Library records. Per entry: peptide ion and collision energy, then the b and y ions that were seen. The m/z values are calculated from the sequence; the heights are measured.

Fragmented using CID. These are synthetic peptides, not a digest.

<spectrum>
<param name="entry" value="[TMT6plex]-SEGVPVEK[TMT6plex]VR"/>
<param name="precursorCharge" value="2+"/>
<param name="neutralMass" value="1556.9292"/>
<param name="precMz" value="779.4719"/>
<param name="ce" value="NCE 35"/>
<Mz>317.2022 446.2448 478.8082 503.2663 528.3423 556.8531 602.3347 621.3744 631.4453 642.8818 692.4160 699.3875 760.4879 798.4559 859.5563 927.4985 956.6090 1055.6775 1112.6989 1241.7415 1284.7563 1383.8248</Mz>
<ab>5 20 12 33 3 15 68 8 27 9 11 8 17 4 3 15 100 6 34 8 5 18</ab>
<assignment>"b1" "b2" "y6 2+" "b3" "y7 2+" "y8 2+" "b4" "y9 2+" "y3" "b8 2+" "b9 2+" "b5" "y4" "b6" "y5" "b7" "y6" "y7" "y8" "y9" "b8" "b9"</assignment>
</spectrum>

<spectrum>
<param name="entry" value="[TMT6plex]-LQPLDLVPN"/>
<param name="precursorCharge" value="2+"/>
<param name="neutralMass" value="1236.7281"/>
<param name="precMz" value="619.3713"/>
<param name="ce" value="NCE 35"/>
<Mz>230.1135 329.1819 471.3128 796.4766 909.5607 1008.6291</Mz>
<ab>47 2 1 1 4 100</ab>
<assignment>"y2" "y3" "b2" "b5" "b6" "b7"</assignment>
</spectrum>

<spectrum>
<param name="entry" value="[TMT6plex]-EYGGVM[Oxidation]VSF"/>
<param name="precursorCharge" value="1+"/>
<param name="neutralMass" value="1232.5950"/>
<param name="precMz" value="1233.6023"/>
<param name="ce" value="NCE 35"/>
<Mz>359.2128 522.2761 579.2976 598.2905 636.3190 655.3120 735.3875 875.3968 882.4229 981.4913 1068.5233</Mz>
<ab>4 21 15 1 29 1 84 15 63 100 76</ab>
<assignment>"b1" "b2" "b3" "y5" "b4" "y6" "b5" "y8" "b6" "b7" "b8"</assignment>
</spectrum>

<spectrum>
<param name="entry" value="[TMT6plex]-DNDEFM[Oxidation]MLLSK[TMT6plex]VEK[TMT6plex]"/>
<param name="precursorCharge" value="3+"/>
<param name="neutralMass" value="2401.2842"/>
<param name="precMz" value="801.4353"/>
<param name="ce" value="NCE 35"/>
<Mz>345.1971 376.2757 459.2401 481.3260 505.3183 524.8420 574.2670 581.3840 604.3867 637.9260 703.3096 776.9640 850.3781 899.9596 915.0195 949.4938 961.6447 972.5330 997.4135 1014.0151 1029.5544 1048.6766 1128.4539 1161.7607 1241.5380 1274.8448 1354.6221 1405.8853 1441.6541</Mz>
<ab>12 62 8 18 42 30 100 27 42 18 56 10 32 34 85 37 16 11 40 67 16 44 15 21 7 5 10 3 3</ab>
<assignment>"b1" "y1" "b2" "y4 2+" "y2" "y5 2+" "b3" "y6 2+" "y3" "y7 2+" "b4" "y9 2+" "b5" "b11 2+" "y11 2+" "b12 2+" "y4" "y12 2+" "b6" "b13 2+" "y13 2+" "y5" "b7" "y6" "b8" "y7" "b9" "y8" "b10"</assignment>
</spectrum>

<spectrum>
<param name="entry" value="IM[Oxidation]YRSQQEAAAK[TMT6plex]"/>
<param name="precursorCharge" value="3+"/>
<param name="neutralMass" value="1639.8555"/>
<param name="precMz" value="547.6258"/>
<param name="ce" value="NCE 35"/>
<Mz>261.1267 359.7185 376.2757 398.1945 424.1901 447.3128 462.2238 487.7770 518.3500 526.7451 531.2931 562.2637 580.2912 589.3871 597.7822 609.3436 633.3008 690.8753 718.4297 764.3930 795.3818 923.4404 1052.4829 1123.5200</Mz>
<ab>3 2 62 2 5 89 14 4 80 65 5 80 4 43 100 2 50 31 6 4 6 3 1 1</ab>
<assignment>"b2" "y5 2+" "y1" "b6 2+" "b3" "y2" "b7 2+" "y7 2+" "y3" "b8 2+" "y8 2+" "b9 2+" "b4" "y4" "b10 2+" "y9 2+" "b11 2+" "y10 2+" "y5" "y11 2+" "b6" "b7" "b8" "b9"</assignment>
</spectrum>

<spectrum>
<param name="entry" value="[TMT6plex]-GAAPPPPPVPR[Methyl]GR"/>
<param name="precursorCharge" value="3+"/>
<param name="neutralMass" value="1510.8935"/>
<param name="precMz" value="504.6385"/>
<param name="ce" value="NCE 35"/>
<Mz>175.1190 250.1586 287.1917 348.2192 358.2288 396.7456 429.2659 445.2720 493.7983 499.3099 526.3187 542.3247 577.8433 598.3784 613.3618 623.3714 640.8875 669.3982 695.4311 792.4839 889.5366 986.5894</Mz>
<ab>1 1 1 2 7 14 100 25 12 7 23 26 4 1 3 2 1 3 27 35 12 3</ab>
<assignment>"y1" "y4 2+" "b1" "y6 2+" "b2" "y7 2+" "b3" "y8 2+" "y9 2+" "y4" "b4" "y10 2+" "y11 2+" "y5" "y12 2+" "b5" "b11 2+" "b12 2+" "y6" "y7" "y8" "y9"</assignment>
</spectrum>

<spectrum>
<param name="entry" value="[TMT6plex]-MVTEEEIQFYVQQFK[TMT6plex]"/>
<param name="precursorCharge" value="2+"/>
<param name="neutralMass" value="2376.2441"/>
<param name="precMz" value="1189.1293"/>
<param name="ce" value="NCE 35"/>
<Mz>361.2107 376.2757 460.2791 523.3442 561.3268 651.4027 690.3694 779.4613 819.4120 844.4483 878.5297 948.4546 959.4934 1041.5930 1061.5386 1316.7201 1336.6656 1429.8041 1499.7290 1558.8467 1598.7974 1687.8893 1726.8560 1816.9319 1854.9146 1917.9796</Mz>
<ab>10 18 21 22 13 28 36 58 33 1 45 89 3 66 100 67 52 37 32 31 41 22 13 10 12 20</ab>
<assignment>"b1" "y1" "b2" "y2" "b3" "y3" "b4" "y4" "b5" "y11 2+" "y5" "b6" "y13 2+" "y6" "b7" "y8" "b9" "y9" "b10" "y10" "b11" "y11" "b12" "y12" "b13" "y13"</assignment>
</spectrum>

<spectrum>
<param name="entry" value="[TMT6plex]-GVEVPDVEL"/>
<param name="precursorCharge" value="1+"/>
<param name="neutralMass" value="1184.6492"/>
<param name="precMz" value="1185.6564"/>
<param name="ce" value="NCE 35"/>
<Mz>386.2601 515.3027 572.2926 614.3711 671.3610 711.4238 826.4508 925.5192 1054.5618</Mz>
<ab>8 71 4 94 2 2 100 41 61</ab>
<assignment>"b2" "b3" "y5" "b4" "y6" "b5" "b6" "b7" "b8"</assignment>
</spectrum>

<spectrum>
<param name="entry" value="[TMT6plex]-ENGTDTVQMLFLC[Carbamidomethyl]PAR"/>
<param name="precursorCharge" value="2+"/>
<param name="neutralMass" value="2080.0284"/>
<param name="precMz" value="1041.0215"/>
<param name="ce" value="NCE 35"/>
<Mz>343.2088 359.2128 473.2557 503.2395 504.2619 530.2772 616.3235 617.8254 631.3249 725.8627 746.3518 763.3920 776.3865 804.8973 847.3995 876.4760 946.4679 1007.5165 1074.5265 1135.5751 1205.5670 1234.6436 1318.6510 1335.6912 1450.7181 1465.7195 1551.7657 1578.8035 1608.7872 1722.8302 1738.8341 1835.8870 1906.9241</Mz>
<ab>8 9 15 11 1 16 11 5 7 1 91 29 1 2 18 16 22 21 19 24 22 18 36 100 12 12 6 9 9 19 5 2 7</ab>
<assignment>"y3" "b1" "b2" "y4" "y8 2+" "b3" "y5" "y10 2+" "b4" "y12 2+" "b5" "y6" "y13 2+" "y14 2+" "b6" "y7" "b7" "y8" "b8" "y9" "b9" "y10" "b10" "y11" "y12" "b11" "y13" "b12" "y14" "y15" "b13" "b14" "b15"</assignment>
</spectrum>